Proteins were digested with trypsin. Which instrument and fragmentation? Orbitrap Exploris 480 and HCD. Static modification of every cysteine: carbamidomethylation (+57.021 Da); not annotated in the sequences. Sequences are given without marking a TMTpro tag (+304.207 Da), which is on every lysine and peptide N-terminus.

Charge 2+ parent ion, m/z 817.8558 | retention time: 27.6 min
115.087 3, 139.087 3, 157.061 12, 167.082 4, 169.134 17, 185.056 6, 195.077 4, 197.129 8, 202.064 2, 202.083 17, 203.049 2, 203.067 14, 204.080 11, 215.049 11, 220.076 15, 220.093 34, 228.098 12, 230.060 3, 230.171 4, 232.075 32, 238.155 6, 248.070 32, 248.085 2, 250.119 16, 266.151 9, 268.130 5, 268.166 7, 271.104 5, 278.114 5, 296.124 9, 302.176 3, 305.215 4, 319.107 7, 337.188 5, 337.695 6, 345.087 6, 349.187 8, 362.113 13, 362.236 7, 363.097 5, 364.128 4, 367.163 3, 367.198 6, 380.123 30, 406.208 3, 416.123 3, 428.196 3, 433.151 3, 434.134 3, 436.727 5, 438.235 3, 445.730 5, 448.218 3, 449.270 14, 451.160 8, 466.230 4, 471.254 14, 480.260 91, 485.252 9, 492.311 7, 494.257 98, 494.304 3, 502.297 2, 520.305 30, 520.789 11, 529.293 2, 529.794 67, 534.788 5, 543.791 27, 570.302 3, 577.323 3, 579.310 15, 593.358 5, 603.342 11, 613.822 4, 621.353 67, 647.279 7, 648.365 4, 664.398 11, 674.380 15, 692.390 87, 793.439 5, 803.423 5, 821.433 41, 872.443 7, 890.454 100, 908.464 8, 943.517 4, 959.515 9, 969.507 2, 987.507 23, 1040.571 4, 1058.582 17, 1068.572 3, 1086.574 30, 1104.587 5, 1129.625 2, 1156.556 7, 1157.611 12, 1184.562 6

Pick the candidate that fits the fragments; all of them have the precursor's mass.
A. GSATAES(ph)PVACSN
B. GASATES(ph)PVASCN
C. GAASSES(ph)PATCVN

Choose A, GSATAES(ph)PVACSN.

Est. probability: 0.99
Fragment matches: y2 220.093 | y3 380.123 | y4 451.160 | y6 647.279 | b1 362.236 | b2 449.270 | b3 520.305 | b4 621.353 | b5 692.390 | b6 821.433 | b9 1184.562 | y2-H2O 202.083 | y2-NH3 203.067 | y3-H2O 362.113 | y3-NH3 363.097 | y4-H2O 433.151 | y4-NH3 434.134 | b3-H2O 502.297 | b4-H2O 603.342 | b5-H2O 674.380 | b6-H2O 803.423 | b7-H3PO4 890.454 | b8-H3PO4 987.507 | b9-H3PO4 1086.574 | b10-H3PO4 1157.611 | a3 492.311 | a4 593.358 | a5 664.398 | a6 793.439 | a9 1156.556 | internal PV-CO 169.134 | internal PV 197.129 | internal AC-CO 204.080 | internal CS-CO 220.076 | internal CS-H2O 230.060 | internal AC 232.075 | internal CS 248.070 | internal PVA 268.166 | internal ACS 319.107 | internal S(ph)PV 364.128 | internal PVAC 428.196 | cleaved tag 305.215